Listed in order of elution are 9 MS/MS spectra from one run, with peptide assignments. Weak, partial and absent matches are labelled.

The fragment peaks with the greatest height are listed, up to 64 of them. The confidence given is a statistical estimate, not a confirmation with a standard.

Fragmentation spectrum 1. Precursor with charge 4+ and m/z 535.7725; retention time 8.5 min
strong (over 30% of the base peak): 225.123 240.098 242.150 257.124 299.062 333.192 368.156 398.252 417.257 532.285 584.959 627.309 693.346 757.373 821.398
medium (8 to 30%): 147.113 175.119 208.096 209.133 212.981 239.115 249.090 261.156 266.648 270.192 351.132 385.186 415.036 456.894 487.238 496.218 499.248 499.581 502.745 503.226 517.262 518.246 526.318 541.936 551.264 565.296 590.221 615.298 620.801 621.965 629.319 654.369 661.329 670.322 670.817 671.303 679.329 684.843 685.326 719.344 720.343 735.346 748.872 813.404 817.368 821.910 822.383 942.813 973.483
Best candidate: LQQQQQQQRPGSAEDGGKR selected as M+1
Chance of being right: 0.90
Next best: LQQ[Deamidated]QQQQQRPGSAEDGGKR, probability 0.05
PTMs: none
Elemental formula: C85H143N33O32
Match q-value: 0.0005
Order taken from the database: L1-Q2, P10-A13, G16-K18
Peak annotations, assuming the first: {"175.119": "y(1)", "209.133": "y(4)++", "225.123": "b(2)-NH3", "242.150": "b(2)", "266.648": "y(5)++", "385.186": "internal QQQ", "417.257": "y(4)", "487.238": "y(10)++", "532.285": "y(5)", "565.296": "y(11)++", "620.801": "y(12)-NH3++", "629.319": "y(12)++", "661.329": "y(6)", "684.843": "y(13)-NH3++", "693.346": "y(13)++", "748.872": "y(14)-NH3++", "757.373": "y(14)++", "821.398": "y(15)++", "973.483": "y(10)"}

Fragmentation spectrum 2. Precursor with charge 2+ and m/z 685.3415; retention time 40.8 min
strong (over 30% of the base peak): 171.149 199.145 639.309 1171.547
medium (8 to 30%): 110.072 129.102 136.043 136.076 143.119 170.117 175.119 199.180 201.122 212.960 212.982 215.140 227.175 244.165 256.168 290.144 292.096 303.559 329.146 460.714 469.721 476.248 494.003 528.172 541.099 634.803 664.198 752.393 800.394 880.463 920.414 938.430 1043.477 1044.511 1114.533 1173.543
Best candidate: VVGAM[Dioxidation]QLYSVDR
Chance of being right: 0.90
PTMs: dioxidation on M5
Elemental formula: C58H96N16O20S
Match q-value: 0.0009
Order taken from the database: S9-V10
Peak annotations: {"136.076": "imm. Y", "171.149": "a(2)", "175.119": "y(1)", "199.145": "b(2)", "256.168": "b(3)", "290.144": "y(2)", "292.096": "internal M[Dioxidation]Q", "476.248": "y(4)", "639.309": "y(5)", "752.393": "y(6)", "880.463": "y(7)", "1043.477": "y(8)", "1114.533": "y(9)", "1171.547": "y(10)"}

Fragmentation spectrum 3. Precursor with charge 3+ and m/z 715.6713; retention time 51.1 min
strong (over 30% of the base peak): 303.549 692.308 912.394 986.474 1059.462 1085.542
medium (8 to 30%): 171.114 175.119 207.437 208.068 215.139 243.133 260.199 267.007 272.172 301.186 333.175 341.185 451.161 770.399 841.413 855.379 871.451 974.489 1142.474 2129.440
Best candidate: KGSLESPATDVFGYTEEGEK selected as M+1
Chance of being right: 0.90
PTMs: none
Elemental formula: C93H142N22O36
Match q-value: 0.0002
Order taken from the database: K1-A8, T15-E17, G18-K20
Peak annotations: {"215.139": "internal LE-CO", "243.133": "internal LE", "333.175": "y(3)", "341.185": "b(7)-H2O++", "692.308": "y(6)", "770.399": "b(8)", "855.379": "y(7)", "871.451": "b(9)", "912.394": "y(8)", "986.474": "b(10)", "1059.462": "y(9)", "1085.542": "b(11)"}

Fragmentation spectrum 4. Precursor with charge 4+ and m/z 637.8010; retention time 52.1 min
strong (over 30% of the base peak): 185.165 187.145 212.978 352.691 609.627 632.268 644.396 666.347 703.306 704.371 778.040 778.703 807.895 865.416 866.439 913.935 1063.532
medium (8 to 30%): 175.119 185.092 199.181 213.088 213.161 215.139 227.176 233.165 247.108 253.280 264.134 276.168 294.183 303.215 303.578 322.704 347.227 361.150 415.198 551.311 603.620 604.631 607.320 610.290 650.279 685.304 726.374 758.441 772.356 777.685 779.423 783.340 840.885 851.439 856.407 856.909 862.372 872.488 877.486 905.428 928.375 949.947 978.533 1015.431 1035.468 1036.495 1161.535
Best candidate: QYSVGDAPDYDRSQWLDEKFK selected as M+1
Chance of being right: 0.99
PTMs: none
Elemental formula: C114H163N29O38
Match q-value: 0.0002
Order taken from the database: Q1-V4, G5-D6, D11-W15, E18-K19, F20-K21
Peak annotations: {"264.134": "a(2)", "276.168": "y(4)++", "294.183": "y(2)", "361.150": "b(3)-H2O", "415.198": "internal WLD", "551.311": "y(4)", "609.627": "y(14)+++", "632.268": "b(6)-H2O", "650.279": "b(6)", "666.347": "y(5)", "703.306": "b(7)-H2O", "726.374": "y(11)++", "779.423": "y(6)", "783.340": "b(14)-NH3++", "807.895": "y(12)++", "856.407": "y(13)-H2O++", "856.909": "y(13)-NH3++", "865.416": "y(13)++", "905.428": "y(14)-NH3++", "913.935": "y(14)++", "1035.468": "y(17)++"}

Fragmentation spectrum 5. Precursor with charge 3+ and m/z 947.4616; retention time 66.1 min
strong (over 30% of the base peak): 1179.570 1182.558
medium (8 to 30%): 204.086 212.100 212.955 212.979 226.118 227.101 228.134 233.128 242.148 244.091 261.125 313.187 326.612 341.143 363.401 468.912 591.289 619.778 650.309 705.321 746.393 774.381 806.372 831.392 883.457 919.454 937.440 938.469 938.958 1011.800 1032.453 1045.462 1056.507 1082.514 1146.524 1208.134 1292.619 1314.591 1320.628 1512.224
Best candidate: AKC[Propionamide]ELSSSVQTDIN[Deamidated]LPYLTMDASGPK
Chance of being right: 0.45
Next best: AKC[Propionamide]ELSSSVQTDINLPYLTMDASGPK selected as M+1, probability 0.15
Peak annotations, assuming the first: {"705.321": "y(7)", "806.372": "y(8)", "919.454": "y(9)", "1082.514": "y(10)", "1179.570": "y(11)", "1182.558": "b(21)-H2O++"}

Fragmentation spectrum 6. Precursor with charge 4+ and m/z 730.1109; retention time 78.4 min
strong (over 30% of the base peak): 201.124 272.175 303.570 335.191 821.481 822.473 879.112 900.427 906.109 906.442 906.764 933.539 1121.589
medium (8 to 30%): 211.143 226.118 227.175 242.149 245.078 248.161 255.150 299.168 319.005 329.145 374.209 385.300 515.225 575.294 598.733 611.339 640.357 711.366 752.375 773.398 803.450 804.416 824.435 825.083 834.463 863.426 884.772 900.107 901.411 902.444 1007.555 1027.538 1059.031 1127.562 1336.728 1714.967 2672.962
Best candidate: SIEDFAHSSFQM[Oxidation]ALSKNWPLYLSTK selected as M+1
Chance of being right: 0.90
PTMs: oxidation on M12
Elemental formula: C133H198N32O40S
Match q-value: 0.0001
Order taken from the database: S1-I2, E3-A6, S8-L14, S15-K16, P19-L20, Y21-L22, T24-K25
Peak annotations: {"201.124": "b(2)", "248.161": "y(2)", "335.191": "y(3)", "374.209": "internal PLY", "611.339": "y(5)", "821.481": "y(7)", "906.109": "y(23)+++", "906.442": "y(23)+++ 13C", "1007.555": "y(8)", "1059.031": "y(18)++", "1121.589": "y(9)", "1127.562": "y(19)++", "1336.728": "y(11)"}

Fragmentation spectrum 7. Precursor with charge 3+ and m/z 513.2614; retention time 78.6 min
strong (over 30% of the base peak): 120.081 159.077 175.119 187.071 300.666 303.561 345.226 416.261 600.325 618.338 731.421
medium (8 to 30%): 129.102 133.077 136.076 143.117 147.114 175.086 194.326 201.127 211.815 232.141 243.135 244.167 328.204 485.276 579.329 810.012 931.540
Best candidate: DAGTFDTVLW[Oxidation]AIGR
Chance of being right: 0.90
PTMs: oxidation on W10
Elemental formula: C69H104N18O22
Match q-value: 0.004
Order taken from the database: D1-A2, G3-D6, T7-V8
Peak annotations: {"120.081": "imm. F", "159.077": "a(2)", "175.119": "y(1)", "187.071": "b(2)", "232.141": "y(2)", "345.226": "y(3)", "416.261": "y(4)", "618.338": "y(5)", "731.421": "y(6)", "931.540": "y(8)"}

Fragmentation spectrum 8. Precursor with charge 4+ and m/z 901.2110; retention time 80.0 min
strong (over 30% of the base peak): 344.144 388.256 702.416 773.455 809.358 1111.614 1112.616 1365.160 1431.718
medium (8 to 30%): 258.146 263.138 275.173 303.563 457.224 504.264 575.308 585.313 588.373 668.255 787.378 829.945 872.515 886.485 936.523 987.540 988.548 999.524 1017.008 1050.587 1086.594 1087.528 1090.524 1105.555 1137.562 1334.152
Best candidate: VDELLEKYM[Oxidation]DSYDIVLVKDESLDVANSILQK selected as M+1
Chance of being right: 0.90
PTMs: oxidation on M9
Elemental formula: C159H258N36O56S
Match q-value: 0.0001
Order taken from the database: V1-E3, L5-M9, D10-D13, I14-V15, V17-K18, D19-L22, S27-I28, Q30-K31
Peak annotations: {"258.146": "y(2)-NH3", "275.173": "y(2)", "344.144": "b(3)", "388.256": "y(3)", "457.224": "b(4)", "588.373": "y(5)", "702.416": "y(6)", "773.455": "y(7)", "809.358": "b(13)++", "829.945": "y(15)++", "872.515": "y(8)", "886.485": "y(16)++", "987.540": "y(9)", "988.548": "y(9) 13C", "1137.562": "b(9)", "1365.160": "b(23)++", "1431.718": "y(13)"}

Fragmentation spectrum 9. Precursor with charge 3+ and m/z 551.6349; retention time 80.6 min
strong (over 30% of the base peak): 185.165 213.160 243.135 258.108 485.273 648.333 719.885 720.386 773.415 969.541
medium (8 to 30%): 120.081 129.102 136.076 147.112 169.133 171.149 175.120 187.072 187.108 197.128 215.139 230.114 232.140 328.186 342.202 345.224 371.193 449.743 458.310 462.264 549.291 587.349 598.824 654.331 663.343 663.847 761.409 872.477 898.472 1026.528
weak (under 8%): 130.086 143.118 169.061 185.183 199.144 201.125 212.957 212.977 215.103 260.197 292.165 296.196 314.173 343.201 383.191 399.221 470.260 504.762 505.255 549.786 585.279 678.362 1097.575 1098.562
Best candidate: [Formyl]-TGAIVDVPVGEELLGR
Chance of being right: 0.90
PTMs: formylation on the N-terminus
Elemental formula: C72H121N19O25
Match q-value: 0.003
Order taken from the database: T1-G2, D6-V7, G10-E11
Peak annotations: {"169.061": "b(2)-H2O", "175.120": "y(1)", "187.072": "b(2)", "230.114": "a(3)", "232.140": "y(2)", "258.108": "b(3)", "296.196": "internal VPV", "314.173": "internal VDV", "328.186": "internal IVD", "343.201": "a(4)", "345.224": "y(3)", "371.193": "b(4)", "383.191": "internal PVGE", "399.221": "internal AIVD", "458.310": "y(4)", "470.260": "b(5)", "485.273": "y(9)++", "587.349": "y(5)", "773.415": "y(7)", "872.477": "y(8)", "969.541": "y(9)"}

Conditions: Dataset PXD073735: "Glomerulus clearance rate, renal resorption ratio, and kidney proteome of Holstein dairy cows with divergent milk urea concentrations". Material from Bos taurus was analysed. Sample conditions: strain: German Holstein; material: kidney cortex and medulla; medium: total mixed ration, 15% crude protein. Enzyme: trypsin. Note that the instrument was Q Exactive HF.